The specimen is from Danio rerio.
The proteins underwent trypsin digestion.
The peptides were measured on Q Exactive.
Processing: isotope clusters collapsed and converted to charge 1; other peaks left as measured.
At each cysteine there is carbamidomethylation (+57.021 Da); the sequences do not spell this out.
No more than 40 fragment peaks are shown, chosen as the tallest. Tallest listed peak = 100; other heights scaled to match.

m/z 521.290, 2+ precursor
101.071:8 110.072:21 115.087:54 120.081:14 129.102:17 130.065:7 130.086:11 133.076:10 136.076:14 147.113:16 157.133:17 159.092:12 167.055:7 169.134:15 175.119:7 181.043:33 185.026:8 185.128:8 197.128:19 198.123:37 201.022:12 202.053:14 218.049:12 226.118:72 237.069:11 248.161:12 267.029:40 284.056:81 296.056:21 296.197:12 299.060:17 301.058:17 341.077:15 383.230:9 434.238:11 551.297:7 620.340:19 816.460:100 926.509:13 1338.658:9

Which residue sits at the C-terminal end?
K (lysine).

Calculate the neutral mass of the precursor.
Evaluating 2 × (m/z − 1.00728) gives 1040.565 Da.

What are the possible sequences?
PQPVVSWTK
Estimated confidence: 99%

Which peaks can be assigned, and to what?
Q immonium 101.071, y1-H2O 129.102, y1-NH3 130.086, y1 147.113, W immonium 159.092, a2 198.123, b2 226.118, y2 248.161, int PVV 296.197, int PVVS 383.230, y3 434.238, y5 620.340, y7 816.460, y8-H2O 926.509